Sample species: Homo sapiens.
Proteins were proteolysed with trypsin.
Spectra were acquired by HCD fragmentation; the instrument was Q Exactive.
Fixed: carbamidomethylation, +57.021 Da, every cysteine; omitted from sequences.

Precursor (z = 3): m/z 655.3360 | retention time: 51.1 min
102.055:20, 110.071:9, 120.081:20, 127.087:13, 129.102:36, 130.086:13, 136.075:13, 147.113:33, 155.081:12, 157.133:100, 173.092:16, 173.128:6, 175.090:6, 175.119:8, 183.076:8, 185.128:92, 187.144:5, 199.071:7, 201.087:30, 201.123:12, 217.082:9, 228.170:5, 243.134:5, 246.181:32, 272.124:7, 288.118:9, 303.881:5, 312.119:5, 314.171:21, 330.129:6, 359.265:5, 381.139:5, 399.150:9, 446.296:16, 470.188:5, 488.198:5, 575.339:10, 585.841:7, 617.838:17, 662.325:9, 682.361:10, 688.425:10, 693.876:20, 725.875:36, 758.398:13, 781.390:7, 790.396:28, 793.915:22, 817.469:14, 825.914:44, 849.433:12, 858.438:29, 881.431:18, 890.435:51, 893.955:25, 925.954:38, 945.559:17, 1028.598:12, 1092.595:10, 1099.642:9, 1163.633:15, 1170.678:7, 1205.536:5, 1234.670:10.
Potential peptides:
1. LAEAESEAAM(+15.99)KEIESIVK | secure
Modified residues: oxidation on M10 | Calculated monoisotopic mass: 1962.9820 Da | Precursor mass error: +2.1 ppm | Organism: Homo sapiens
Matched peaks: imm E at 102.055, y1-H2O at 129.102, y1-NH3 at 130.086, y1 at 147.113, a2 at 157.133, int. AE-CO at 173.092, int. SI-CO at 173.128, int. AE-H2O at 183.076, b2 at 185.128, int. ES-H2O at 199.071, int. AE at 201.087, int. SI at 201.123, int. ES at 217.082, y2-H2O at 228.170, int. EI at 243.134, y2 at 246.181, int. AEA at 272.124, int. AES at 288.118, int. EAE-H2O at 312.119, b3 at 314.171, int. EAE at 330.129, y3 at 359.265, y4 at 446.296, y5 at 575.339, y11-CH4SO^2 at 585.841, y11^2 at 617.838, y12^2 at 682.361, y6 at 688.425, y13-CH4SO^2 at 693.876, y13^2 at 725.875, y14-CH4SO^2 at 758.398, y14-H2O^2 at 781.390, y14^2 at 790.396, y15-CH4SO^2 at 793.915, y7 at 817.469, y15^2 at 825.914, y16-CH4SO^2 at 858.438, y16-H2O^2 at 881.431, y16^2 at 890.435, y17-CH4SO^2 at 893.955, y17^2 at 925.954, y8 at 945.559, y9-CH4SO at 1028.598, y9 at 1092.595, y10 at 1163.633, y11-CH4SO at 1170.678, y11 at 1234.670